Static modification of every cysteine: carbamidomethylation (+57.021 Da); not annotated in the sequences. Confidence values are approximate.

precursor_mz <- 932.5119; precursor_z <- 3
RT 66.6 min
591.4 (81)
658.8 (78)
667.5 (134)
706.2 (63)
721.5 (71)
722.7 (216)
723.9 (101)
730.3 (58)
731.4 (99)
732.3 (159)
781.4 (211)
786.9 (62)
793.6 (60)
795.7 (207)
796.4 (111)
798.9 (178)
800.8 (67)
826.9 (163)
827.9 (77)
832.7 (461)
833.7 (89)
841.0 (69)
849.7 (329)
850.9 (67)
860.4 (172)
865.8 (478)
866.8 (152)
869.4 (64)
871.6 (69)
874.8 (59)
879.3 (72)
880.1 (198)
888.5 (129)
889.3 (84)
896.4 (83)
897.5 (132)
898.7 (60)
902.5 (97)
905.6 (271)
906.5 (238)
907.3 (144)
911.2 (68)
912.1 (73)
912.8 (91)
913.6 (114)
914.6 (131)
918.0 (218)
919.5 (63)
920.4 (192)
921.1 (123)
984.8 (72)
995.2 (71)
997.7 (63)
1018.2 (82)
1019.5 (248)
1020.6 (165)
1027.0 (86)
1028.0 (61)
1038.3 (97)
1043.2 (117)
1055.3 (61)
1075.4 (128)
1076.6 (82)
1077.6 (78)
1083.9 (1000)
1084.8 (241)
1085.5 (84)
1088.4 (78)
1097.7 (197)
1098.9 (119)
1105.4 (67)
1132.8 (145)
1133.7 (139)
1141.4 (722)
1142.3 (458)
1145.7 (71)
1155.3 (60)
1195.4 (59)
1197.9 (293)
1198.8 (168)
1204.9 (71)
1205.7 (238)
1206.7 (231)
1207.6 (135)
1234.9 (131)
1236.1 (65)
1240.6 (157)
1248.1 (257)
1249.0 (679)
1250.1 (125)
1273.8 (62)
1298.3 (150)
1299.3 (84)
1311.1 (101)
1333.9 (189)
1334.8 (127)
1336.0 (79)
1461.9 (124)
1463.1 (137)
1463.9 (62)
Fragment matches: 591.4 is y5, 905.6 is y8 +GQE, 781.4 is y13^2, 849.7 is y14^2 +H, 1083.9 is y19^2, 1141.4 is y20^2 +D, 1249.0 is y22^2 +TL, 1298.3 is y23^2 +V, 865.8 is y23^3, 871.6 is b9, 984.8 is b10 +L, 1097.7 is b11 +I, 1234.9 is b12 +H, 1333.9 is b13 +V, 667.5 is b13^2, 1461.9 is b14 +Q, 795.7 is b15^2 +K, 888.5 is b16^2 or y8-17, 1098.9 is b11 isotope, 1236.1 is b12 isotope
Best candidate: SLVTLDGGKLIHVQKWN(+0.98)GQETTLTR
Probability: 0.85
Also possible: none of these, probability 0.15
PTMs: deamidation on N17; Calculated monoisotopic mass: 2794.4977 Da; Error: +5.8 ppm; Protein: Fatty acid-binding protein, heart (Fabp3, P11404); Residues: 83-107; Organism: Mus musculus; Observed mass: 2794.514 Da; Order not shown by the fragments: S1-L2, T4-L5, G7-K9, W16-N17, G18-E20, T21-R25

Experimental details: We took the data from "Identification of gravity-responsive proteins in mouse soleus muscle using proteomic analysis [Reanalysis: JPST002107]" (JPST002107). The biological source of the sample is Mus musculus. enzyme=trypsin. The mass spectrometer used was LTQ Orbitrap Elite, with CID as the fragmentation method. Low-resolution MS/MS; allow 0.5 m/z on fragment masses.